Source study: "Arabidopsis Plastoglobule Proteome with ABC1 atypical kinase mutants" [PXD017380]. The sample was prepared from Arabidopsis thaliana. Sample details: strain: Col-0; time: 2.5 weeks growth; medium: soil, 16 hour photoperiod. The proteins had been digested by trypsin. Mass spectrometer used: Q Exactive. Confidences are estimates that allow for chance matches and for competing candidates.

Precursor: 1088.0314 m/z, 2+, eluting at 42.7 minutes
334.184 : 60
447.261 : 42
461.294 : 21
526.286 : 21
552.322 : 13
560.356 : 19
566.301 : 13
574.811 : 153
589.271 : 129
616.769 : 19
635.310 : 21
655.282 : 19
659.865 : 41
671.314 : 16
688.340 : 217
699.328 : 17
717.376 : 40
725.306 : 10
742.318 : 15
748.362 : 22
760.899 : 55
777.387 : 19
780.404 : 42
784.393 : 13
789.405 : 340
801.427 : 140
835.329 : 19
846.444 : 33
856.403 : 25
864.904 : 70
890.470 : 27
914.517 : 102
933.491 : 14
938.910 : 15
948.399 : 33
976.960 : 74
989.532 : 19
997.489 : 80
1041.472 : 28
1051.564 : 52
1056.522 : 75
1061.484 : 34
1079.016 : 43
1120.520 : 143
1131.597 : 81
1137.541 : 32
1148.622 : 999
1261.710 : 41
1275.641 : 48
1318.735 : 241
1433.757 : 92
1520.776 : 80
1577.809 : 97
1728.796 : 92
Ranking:
1. YGLLC[+47.9847]GSDGLPHLIVNGDQR 90%
PTMs: trioxidation on C5; Theoretical neutral mass: 2174.0426 Da; Bond coverage: 12 of 19
Assigned peaks:
447.261 b4
560.356 internal-PHLIV
566.301 y10-NH3²⁺
574.811 y10²⁺
589.271 y5
655.282 b6
659.865 y12²⁺
671.314 y6-NH3
688.340 y6
717.376 y13²⁺
742.318 b7
760.899 y14²⁺
780.404 y15-H2O²⁺
784.393 y7-NH3
789.405 y15²⁺
801.427 y7
856.403 y16-NH3²⁺
864.904 y16²⁺
914.517 y8
997.489 y19-H2O²⁺
1051.564 y9
1079.016 parent-H2O²⁺
1131.597 y10-NH3
1148.622 y10
1261.710 y11
1318.735 y12
1433.757 y13
1520.776 y14
1577.809 y15
1728.796 y16